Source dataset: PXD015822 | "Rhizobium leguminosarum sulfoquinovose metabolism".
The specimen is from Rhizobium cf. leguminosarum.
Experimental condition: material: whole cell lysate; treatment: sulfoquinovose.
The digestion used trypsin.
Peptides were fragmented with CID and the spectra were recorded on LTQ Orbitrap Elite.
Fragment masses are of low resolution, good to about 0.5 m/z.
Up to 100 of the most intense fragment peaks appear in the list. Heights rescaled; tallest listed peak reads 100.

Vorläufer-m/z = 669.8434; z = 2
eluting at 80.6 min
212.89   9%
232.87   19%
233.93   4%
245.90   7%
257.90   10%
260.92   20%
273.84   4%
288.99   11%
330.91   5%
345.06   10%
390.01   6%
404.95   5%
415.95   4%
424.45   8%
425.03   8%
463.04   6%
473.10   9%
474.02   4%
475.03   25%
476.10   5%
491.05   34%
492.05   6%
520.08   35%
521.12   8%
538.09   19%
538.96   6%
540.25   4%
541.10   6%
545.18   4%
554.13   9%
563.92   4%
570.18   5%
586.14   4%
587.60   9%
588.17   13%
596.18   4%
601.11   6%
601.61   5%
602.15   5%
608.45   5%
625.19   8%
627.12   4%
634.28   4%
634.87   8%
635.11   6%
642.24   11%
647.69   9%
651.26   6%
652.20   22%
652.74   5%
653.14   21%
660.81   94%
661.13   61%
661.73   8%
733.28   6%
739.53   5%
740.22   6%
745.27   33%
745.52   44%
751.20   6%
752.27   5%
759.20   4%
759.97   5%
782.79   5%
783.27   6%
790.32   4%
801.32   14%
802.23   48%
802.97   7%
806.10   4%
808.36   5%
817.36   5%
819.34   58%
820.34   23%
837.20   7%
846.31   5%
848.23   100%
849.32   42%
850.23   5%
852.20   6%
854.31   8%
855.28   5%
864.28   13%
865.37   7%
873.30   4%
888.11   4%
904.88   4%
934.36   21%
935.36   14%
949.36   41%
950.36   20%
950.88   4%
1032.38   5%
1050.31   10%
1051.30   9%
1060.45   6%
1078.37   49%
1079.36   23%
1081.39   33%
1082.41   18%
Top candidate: FLETPYLWGGR, 99%
Modified residues: none
Molecular formula: C65H91N15O16
Calculated mass: 1337.6768 Da
Error: -3.4 ppm
Explained intensity: 40%
Cleavages seen: 5 of 10
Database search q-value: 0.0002
Observed mass: 1337.672 Da
Residues the ladder does not order: F1-L2, P5-L7, G9-R11
Identified fragments: 848.23 -> y(7) | 660.81 -> precursor-H2O 2+ | 1078.37 -> y(9) | 849.32 -> y(7) 13C | 949.36 -> y(8) | 491.05 -> b(4) | 475.03 -> y(4) | 1079.36 -> y(9) 13C | 950.36 -> y(8) 13C | 260.92 -> b(2) | 232.87 -> a(2) | 864.28 -> b(7) | 588.17 -> y(5) or b(5) | 288.99 -> y(3) | 1050.31 -> b(8) | 473.10 -> b(4)-H2O | 865.37 -> b(7) 13C | 390.01 -> b(3) | 492.05 -> b(4) 13C | 463.04 -> a(4) | 1032.38 -> b(8)-H2O | 846.31 -> b(7)-H2O | 476.10 -> y(4) 13C